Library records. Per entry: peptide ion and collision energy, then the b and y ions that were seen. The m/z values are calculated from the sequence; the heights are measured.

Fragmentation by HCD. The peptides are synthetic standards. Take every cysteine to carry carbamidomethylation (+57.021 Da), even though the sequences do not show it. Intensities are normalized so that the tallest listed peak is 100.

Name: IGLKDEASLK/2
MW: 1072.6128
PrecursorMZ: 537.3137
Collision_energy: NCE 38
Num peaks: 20
147.113 89 y1+
171.113 35 b2+
260.197 29 y2+
284.197 4 b3+
347.229 26 y3+
395.719 37 y7++
412.292 4 b4+
418.266 30 y4+
452.261 12 y8++
480.772 50 y9++
527.319 11 b5+
547.309 30 y5+
656.361 8 b6+
662.336 100 y6+
727.398 11 b7+
790.430 72 y7+
814.430 22 b8+
903.515 11 y8+
927.515 2 b9+
960.536 37 y9+

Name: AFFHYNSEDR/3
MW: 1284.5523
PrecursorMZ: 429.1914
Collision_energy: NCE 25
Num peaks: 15
175.119 13 y1+
219.113 11 b2+
253.614 1 y4++
290.146 18 y2+
419.188 8 y3+
460.696 82 y7++
503.240 2 b4+
506.221 17 y4+
534.231 100 y8++
607.765 46 y9++
620.263 24 y5+
666.303 2 b5+
780.346 2 b6+
783.327 78 y6+
920.386 8 y7+

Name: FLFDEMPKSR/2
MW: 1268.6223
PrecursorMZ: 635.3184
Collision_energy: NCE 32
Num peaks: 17
175.119 9 y1+
261.160 53 b2+
309.673 2 y5++
374.195 6 y6++
390.246 2 y3+
408.228 1 b3+
431.708 9 y7++
487.299 58 y4+
505.242 55 y8++
523.255 3 b4+
561.784 18 y9++
618.339 33 y5+
652.298 3 b5+
747.382 36 y6+
862.409 58 y7+
1009.477 100 y8+
1122.561 6 y9+

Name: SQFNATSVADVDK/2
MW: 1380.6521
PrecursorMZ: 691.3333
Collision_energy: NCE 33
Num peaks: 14
147.113 8 y1+
216.098 100 b2+
262.140 13 y2+
361.208 14 y3+
363.166 11 b3+
476.235 16 y4+
547.272 26 y5+
548.246 8 b5+
646.341 11 y6+
733.373 26 y7+
834.420 34 y8+
905.457 22 y9+
1019.500 25 y10+
1166.569 31 y11+

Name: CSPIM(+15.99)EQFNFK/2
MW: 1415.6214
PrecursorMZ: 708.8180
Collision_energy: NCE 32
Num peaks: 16
147.113 15 y1+
248.070 41 b2+
294.181 23 y2+
345.123 11 b3+
408.224 22 y3+
458.207 3 b4+
480.218 2 y7++
536.760 8 y8++
555.293 27 y4+
585.287 100 y9++
628.803 9 y10++
683.351 23 y5+
812.394 40 y6+
959.429 71 y7+
1072.513 24 y8+
1169.566 62 y9+

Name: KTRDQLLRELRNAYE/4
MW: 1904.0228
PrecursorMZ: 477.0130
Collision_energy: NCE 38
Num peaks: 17
148.060 26 y1+
251.143 2 b4++
311.124 7 y2+
428.256 2 b7++
470.616 6 b11+++
501.278 2 b4+
508.630 10 b12+++
532.309 6 b13+++
559.301 8 y13+++
582.312 8 y9++
586.664 1 b14+++
592.983 100 y14+++
638.854 5 y10++
702.883 10 y11++
760.397 6 y12++
765.389 3 y6+
894.432 2 y7+

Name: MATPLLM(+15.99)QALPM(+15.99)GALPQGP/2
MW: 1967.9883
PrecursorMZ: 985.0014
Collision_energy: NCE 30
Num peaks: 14
116.071 2 y1+
173.092 3 y2+
301.151 5 y3+
398.203 100 y4+
511.287 10 y5+
627.353 5 b6+
774.389 5 b7+
883.434 24 y9+
902.447 3 b8+
973.485 12 b9+
996.518 2 y10+
1086.569 20 b10+
1458.715 2 b14+
1571.799 4 b15+